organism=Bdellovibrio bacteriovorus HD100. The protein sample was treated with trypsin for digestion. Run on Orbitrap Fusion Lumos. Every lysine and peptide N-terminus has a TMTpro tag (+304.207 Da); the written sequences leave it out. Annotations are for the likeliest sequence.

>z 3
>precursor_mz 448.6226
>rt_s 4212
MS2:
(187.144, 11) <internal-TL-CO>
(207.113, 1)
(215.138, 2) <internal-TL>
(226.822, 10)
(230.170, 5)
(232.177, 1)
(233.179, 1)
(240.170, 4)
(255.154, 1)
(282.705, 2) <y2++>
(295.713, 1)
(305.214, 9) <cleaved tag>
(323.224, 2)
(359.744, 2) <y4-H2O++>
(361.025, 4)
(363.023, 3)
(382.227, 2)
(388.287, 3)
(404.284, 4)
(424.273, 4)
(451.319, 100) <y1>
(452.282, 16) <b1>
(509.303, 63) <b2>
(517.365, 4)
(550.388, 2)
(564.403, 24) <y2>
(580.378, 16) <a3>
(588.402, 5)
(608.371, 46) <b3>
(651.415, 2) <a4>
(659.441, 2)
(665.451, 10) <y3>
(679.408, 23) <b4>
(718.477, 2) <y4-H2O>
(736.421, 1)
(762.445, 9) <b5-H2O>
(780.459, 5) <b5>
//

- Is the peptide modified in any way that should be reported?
  None.

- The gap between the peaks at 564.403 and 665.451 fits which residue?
  With a residue mass of 101.048, threonine (T) matches the gap of 101.048.

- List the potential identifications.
  FGVATLK
Assignment confidence: 0.99

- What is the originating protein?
  Succinate--CoA ligase [ADP-forming] subunit beta (sucC, Q6MGW1), residues 15 to 21.

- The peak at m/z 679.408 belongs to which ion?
  m/z 679.408 is identified as b4, representing the first 4 residues (FGVA), charge 1+.

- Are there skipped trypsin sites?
  Missed cleavages: none.